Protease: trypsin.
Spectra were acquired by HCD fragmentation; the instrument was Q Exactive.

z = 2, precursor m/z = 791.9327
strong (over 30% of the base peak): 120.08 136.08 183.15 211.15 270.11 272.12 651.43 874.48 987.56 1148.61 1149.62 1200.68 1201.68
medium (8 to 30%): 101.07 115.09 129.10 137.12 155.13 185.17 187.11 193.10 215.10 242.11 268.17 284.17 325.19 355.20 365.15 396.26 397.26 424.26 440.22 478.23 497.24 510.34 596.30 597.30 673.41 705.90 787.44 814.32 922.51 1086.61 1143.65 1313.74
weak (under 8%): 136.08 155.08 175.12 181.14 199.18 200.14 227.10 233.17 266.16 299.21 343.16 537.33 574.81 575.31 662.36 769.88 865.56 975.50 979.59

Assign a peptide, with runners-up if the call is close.
GDPLGGVISNYLLEK(+8.01) (confidence 99%)

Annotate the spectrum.
155.13	y1
284.17	y2
397.26	y3
510.34	y4
673.41	y5
787.44	y6
874.48	y7
987.56	y8
1086.61	y9
1143.65	y10
1200.68	y11
1313.74	y12
705.90	y13++
270.11	b3
440.22	b5
497.24	b6
596.30	b7
137.12	y1-H2O
266.16	y2-H2O
242.11	a3
268.17	PLG internal
325.19	PLGG internal
365.15	SNY internal
424.26	PLGGV internal
478.23	ISNY internal
136.08	imm(Y)
1201.68	y11 13C